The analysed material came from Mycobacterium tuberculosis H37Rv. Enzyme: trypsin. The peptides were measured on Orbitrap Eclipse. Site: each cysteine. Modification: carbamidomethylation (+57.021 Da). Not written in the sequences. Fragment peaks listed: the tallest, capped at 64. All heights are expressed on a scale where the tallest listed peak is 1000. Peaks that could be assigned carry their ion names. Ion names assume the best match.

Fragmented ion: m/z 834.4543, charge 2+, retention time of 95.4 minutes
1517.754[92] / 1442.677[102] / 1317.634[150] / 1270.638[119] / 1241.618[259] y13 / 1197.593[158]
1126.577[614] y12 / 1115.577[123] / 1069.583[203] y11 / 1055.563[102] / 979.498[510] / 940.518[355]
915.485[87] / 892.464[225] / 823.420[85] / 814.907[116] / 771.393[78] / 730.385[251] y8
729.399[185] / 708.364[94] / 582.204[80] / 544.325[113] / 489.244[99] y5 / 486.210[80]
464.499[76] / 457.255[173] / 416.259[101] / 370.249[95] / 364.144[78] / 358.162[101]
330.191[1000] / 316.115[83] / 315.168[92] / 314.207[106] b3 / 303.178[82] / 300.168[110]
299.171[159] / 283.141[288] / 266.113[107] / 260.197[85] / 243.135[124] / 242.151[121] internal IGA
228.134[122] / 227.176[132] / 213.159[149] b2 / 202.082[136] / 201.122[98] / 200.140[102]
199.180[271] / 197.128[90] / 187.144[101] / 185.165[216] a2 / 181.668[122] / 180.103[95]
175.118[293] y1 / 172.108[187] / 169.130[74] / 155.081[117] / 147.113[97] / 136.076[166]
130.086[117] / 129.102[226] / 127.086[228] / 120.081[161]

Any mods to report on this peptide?
No modifications to list.

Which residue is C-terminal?
R, arginine.

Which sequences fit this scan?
{"LVTLDGPEIGALAAGDR": "90%", "LVTLDGEPIGALAAGDR": "10%"}
Apparently also in the isolation window: LLEDAFSYANQLGAR (2+), giving 227.176 (b2), 303.178 (y3), 416.259 (y4), 729.399 (y7), 892.464 (y8), 979.498 (y9)